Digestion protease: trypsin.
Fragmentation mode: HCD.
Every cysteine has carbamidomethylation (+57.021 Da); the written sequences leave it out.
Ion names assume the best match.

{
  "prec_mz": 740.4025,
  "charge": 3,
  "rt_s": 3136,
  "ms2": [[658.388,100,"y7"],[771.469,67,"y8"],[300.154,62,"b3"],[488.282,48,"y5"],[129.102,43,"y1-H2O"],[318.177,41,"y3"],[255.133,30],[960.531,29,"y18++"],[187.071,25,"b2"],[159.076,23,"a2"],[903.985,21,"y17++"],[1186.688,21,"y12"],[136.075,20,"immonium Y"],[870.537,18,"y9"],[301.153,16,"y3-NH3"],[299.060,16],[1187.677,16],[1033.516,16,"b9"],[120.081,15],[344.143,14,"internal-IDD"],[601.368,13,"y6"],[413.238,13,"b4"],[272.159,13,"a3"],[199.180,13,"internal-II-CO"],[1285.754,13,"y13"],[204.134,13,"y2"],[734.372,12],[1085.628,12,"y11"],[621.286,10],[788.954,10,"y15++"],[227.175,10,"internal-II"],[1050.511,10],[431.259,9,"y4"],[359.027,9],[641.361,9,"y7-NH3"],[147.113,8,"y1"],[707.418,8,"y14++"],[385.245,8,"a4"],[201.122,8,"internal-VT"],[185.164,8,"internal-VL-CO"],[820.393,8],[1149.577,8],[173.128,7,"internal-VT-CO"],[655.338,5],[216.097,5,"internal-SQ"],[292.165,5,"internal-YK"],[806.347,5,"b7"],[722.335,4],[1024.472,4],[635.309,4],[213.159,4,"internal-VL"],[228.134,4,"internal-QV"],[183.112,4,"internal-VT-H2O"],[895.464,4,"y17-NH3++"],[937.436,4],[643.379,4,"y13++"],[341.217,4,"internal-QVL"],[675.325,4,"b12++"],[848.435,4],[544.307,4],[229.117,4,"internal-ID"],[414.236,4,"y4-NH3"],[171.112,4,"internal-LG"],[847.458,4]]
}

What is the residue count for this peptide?
Length: 21 residues.

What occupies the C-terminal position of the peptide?
K, lysine.

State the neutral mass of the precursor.
The m/z less the proton mass (1.00728), all multiplied by 3, is 2218.186 Da.

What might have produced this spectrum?
N[+0.9840]AIIDDYKVTSQVLGLGINGK
Conf.: 99%
Other contenders: n/a

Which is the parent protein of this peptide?
MAP kinase-activated protein kinase 2 (MAPKAPK2, P49137), residues 57 to 77.